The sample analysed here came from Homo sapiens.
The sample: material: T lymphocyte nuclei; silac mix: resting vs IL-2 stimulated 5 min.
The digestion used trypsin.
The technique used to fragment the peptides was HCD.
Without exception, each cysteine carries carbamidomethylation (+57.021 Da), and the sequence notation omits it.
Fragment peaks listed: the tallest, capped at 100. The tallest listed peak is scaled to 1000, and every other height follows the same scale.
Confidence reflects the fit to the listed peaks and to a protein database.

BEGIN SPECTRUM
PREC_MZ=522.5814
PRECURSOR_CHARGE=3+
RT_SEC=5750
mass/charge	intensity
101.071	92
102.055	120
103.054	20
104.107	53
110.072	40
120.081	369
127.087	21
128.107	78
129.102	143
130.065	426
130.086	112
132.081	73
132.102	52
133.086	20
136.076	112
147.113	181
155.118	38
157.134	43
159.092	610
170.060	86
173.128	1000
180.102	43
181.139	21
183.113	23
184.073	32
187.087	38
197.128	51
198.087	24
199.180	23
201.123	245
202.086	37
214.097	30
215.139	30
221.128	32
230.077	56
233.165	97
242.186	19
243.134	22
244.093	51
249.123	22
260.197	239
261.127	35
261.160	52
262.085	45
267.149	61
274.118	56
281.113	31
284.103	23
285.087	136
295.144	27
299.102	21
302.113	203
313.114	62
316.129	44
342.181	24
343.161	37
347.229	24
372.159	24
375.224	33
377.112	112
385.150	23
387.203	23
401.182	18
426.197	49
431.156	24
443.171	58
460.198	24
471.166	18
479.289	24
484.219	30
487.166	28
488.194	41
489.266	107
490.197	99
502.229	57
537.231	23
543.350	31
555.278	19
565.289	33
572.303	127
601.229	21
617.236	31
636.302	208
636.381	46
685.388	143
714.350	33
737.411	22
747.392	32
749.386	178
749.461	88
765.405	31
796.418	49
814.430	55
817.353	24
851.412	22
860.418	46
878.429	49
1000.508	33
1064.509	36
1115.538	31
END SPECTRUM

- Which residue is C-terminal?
  Lysine, i.e. K.

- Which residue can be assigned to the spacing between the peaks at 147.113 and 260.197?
  The gap amounts to 113.084; the matching residue is leucine or isoleucine (L/I) at residue mass 113.084.

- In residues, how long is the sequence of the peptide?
  12 residues in total.

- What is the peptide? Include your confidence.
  {"TVWDWELM[Oxidation]NDIK": "99%"}

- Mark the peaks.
  - imm(E), 102.055
- y1-18, 129.102
- y1-17, 130.086
- y1, 147.113
- imm(W), 159.092
- a2, 173.128
- b2-18, 183.113
- b2, 201.123
- internal EL-28, 215.139
- internal ND, 230.077
- y2-18, 242.186
- internal EL, 243.134
- y2, 260.197
- internal LM[Oxidation], 261.127
- internal M[Oxidation]N, 262.085
- internal WD-28, 274.118
- internal WD, 302.113
- internal WE, 316.129
- internal NDI, 343.161
- y3, 375.224
- internal M[Oxidation]ND, 377.112
- b3, 387.203
- internal VWD, 401.182
- internal DWE, 431.156
- b4-18, 484.219
- internal WDW, 488.194
- y4, 489.266
- internal LM[Oxidation]ND, 490.197
- b4, 502.229
- y5-64, 572.303
- internal WDWE, 617.236
- y5, 636.302
- y6-64, 685.388
- y6, 749.386
- y7-64, 814.430
- b6, 817.353
- y7-18, 860.418
- y7, 878.429
- y8-64, 1000.508
- y8, 1064.509
- y9-64, 1115.538

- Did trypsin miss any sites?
  It has none.

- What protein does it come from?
  Endoplasmin (HSP90B1, P14625), residues 329 to 340.

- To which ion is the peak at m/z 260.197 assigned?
  Assignment for m/z 260.197: y2, i.e. the last 2 residues (IK), charge 1+.